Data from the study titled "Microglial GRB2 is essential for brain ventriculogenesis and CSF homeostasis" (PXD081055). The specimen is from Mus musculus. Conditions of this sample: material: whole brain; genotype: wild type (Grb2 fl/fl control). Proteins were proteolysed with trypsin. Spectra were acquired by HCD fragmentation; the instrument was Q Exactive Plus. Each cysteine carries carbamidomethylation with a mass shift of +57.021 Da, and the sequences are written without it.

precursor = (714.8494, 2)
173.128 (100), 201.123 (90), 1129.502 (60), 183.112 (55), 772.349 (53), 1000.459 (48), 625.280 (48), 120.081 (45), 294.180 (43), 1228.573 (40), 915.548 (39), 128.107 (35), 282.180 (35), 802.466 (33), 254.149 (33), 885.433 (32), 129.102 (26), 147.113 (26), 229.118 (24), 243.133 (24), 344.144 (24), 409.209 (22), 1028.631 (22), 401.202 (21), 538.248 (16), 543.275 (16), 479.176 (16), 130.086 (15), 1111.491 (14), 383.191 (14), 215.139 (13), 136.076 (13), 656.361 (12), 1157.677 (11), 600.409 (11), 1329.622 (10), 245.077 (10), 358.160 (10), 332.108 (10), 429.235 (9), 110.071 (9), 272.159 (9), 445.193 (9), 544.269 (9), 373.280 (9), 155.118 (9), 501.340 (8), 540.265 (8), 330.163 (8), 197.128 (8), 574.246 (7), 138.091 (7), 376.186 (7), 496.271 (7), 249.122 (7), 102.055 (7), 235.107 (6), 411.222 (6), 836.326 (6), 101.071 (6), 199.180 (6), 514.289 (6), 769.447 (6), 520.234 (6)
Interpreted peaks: 147.113 y(1) | 294.180 y(2) | 409.209 y(3) | 538.248 y(4) | 625.280 y(5) | 772.349 y(6) | 885.433 y(7) | 1000.459 y(8) | 1129.502 y(9) | 1228.573 y(10) | 1329.622 y(11) | 201.123 b(2) | 429.235 b(4) | 129.102 y(1)-H2O | 130.086 y(1)-NH3 | 520.234 y(4)-H2O | 1111.491 y(9)-H2O | 183.112 b(2)-H2O | 282.180 b(3)-H2O | 411.222 b(4)-H2O | 173.128 a(2) | 229.118 internal-VE | 235.107 internal-FS | 245.077 internal-ED | 330.163 internal-TVE | 332.108 internal-SED | 344.144 internal-VED | 358.160 internal-EDL | 376.186 internal-DLF | 445.193 internal-TVED | 479.176 internal-FSED | 102.055 immonium E | 120.081 immonium F
Call: VTVEDLFSEDFK - very high, 99%
Chemical formula: C65H97N13O23 | Calculated monoisotopic mass: 1427.6820 Da | Intensity explained: 69% | Backbone bonds with an ion: 11 of 11 | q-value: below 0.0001 | Organism: Mus musculus | Observed mass: 1427.684 Da
Probable co-eluting peptide: GTIEILSDVQLIK/2 at m/z 714.92, with 272.159 b(3) | 373.280 y(3) | 401.202 b(4) | 501.340 y(4) | 514.289 b(5) | 600.409 y(5) | 802.466 y(7) | 915.548 y(8) | 1028.631 y(9) | 1157.677 y(10)